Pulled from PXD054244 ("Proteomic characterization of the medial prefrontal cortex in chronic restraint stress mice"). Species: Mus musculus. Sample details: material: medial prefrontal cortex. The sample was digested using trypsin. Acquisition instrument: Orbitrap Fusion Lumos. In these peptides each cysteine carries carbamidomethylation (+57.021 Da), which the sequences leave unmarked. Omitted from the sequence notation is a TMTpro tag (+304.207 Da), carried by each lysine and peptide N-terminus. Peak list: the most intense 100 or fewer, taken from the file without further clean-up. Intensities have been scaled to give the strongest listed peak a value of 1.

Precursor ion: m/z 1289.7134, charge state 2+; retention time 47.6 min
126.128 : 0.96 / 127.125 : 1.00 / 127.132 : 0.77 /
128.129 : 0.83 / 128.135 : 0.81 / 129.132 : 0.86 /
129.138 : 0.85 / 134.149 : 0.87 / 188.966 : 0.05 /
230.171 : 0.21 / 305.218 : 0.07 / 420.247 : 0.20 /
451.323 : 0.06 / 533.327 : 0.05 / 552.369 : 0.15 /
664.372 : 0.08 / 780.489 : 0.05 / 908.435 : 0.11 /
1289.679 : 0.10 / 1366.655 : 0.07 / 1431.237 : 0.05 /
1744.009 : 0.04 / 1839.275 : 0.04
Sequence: DIMEDTIEDKLDTK
Confidence in the match: 0.99
Lower-ranked matches: nothing close
Mods: only the fixed ones; Chemical formula: C93[13C]21H191N19[15N]6O38S; Monoisotopic mass: 2577.4029 Da; Mass error: +3.6 ppm; Intensity explained: 94%; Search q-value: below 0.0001; Residues the ladder does not order: E4-D5, T6-D9, L11-D12
Interpreted peaks:
reporter	126.13
reporter	127.13
reporter	127.13
reporter	128.13
reporter	128.14
reporter	129.13
reporter	129.14
reporter	134.15
tag ion	305.22
b1	420.25
y1	451.32
b2	533.33
y2	552.37
b3	664.37
y4	780.49
b5	908.44
b9	1366.66